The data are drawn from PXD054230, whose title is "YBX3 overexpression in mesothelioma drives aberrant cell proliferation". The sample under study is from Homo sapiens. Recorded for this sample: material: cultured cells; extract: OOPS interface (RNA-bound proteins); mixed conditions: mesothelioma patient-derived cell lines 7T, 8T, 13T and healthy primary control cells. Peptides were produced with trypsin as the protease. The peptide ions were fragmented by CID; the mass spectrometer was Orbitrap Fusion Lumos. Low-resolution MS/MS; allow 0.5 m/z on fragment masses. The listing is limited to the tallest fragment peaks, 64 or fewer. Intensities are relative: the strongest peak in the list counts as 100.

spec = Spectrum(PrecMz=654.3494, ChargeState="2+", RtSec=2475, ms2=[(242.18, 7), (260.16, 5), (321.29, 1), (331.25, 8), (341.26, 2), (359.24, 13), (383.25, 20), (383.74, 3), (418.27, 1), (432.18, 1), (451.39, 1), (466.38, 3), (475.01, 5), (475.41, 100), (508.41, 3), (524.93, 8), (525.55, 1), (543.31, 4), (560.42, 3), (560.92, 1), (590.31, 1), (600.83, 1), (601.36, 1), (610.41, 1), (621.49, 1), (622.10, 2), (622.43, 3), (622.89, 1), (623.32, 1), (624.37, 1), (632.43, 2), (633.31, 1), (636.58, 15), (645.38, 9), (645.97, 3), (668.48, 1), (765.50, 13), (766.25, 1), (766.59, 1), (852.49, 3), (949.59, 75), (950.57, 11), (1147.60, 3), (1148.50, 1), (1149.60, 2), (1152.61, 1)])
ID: TSAVPSPC[Carbamidomethyl]GK[TMTpro] 99%
Modifications: carbamidomethylation on C8 and a TMTpro tag on K10; Chemical formula: C49[13C]7H95N13[15N]2O18S; Share of listed intensity explained: 78%; Bonds covered: 7 of 9; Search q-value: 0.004; From protein: Very long-chain specific acyl-CoA dehydrogenase, mitochondrial (ACADVL, P49748); Precursor neutral mass: 1306.684 Da; Order taken from the database: T1-S2, P7-C8
Fragment annotation: {"451.39": "y(1)+", "508.41": "y(2)+", "765.50": "y(4)+", "852.49": "y(5)+", "949.59": "y(6)+", "475.41": "y(6)++", "524.93": "y(7)++", "560.42": "y(8)++", "260.16": "b(3)+", "359.24": "b(4)+", "543.31": "b(6)+", "466.38": "y(6)-H2O++", "242.18": "b(3)-H2O+", "622.43": "b(7)-H2O+", "331.25": "a(4)+", "645.38": "precursor-H2O++", "950.57": "y(6)+ isotope"}